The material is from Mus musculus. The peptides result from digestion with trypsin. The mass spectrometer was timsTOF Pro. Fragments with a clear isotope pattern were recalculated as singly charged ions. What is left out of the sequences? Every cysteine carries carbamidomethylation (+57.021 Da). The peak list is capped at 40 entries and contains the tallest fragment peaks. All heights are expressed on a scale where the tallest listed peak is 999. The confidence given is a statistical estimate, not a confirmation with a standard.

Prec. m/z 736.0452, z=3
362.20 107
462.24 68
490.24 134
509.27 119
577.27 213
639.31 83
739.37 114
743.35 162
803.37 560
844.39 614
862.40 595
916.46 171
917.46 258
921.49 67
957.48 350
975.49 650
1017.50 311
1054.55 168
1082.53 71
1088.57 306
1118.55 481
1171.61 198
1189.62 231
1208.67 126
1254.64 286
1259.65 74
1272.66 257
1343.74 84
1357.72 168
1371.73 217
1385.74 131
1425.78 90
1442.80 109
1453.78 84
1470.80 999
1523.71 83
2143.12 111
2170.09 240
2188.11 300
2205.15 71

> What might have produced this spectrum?
[Gln->pyro-Glu]-QLGAHSPSTLLTTLM[Oxidation]FFNTK (prob. 99%)

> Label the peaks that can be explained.
362.20: y3; 509.27: y4; 803.37: y6; 916.46: y7; 1017.50: y8; 1118.55: y9; 490.24: b5; 577.27: b6; 862.40: b9; 975.49: b10; 1088.57: b11; 1189.62: b12; 639.31: y5-NH3; 739.37: y6-CH4SO; 1054.55: y9-CH4SO; 743.35: b8-H2O; 844.39: b9-H2O; 957.48: b10-H2O; 1171.61: b12-H2O; 1272.66: b13-H2O; 1385.74: b14-H2O; 462.24: a5